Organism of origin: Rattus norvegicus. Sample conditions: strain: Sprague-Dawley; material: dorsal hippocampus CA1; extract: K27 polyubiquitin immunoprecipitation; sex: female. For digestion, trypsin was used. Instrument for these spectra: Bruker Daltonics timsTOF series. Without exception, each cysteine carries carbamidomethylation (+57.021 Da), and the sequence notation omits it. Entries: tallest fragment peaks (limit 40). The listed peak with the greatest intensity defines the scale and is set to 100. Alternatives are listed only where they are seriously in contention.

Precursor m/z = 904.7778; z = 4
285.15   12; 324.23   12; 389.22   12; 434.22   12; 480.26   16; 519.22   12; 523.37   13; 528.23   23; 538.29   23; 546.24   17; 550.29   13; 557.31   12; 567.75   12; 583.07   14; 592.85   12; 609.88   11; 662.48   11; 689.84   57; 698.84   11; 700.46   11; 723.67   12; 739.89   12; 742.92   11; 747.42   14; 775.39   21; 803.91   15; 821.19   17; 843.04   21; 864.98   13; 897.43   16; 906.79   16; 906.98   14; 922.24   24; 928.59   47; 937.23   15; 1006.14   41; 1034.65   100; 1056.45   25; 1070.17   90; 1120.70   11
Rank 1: GPWPCENLTPLLVAGGVAVATIALILGVAFLARKK
Match confidence: low, 60%
Alternative assignments: something else [low, 40%]
Precursor neutral mass: 3615.082 Da
Assigned peaks:
700.46: y13^2
843.04: y16^2
1006.14: y20^2
1034.65: y21^2
1070.17: y22^2
324.23: int(PLL)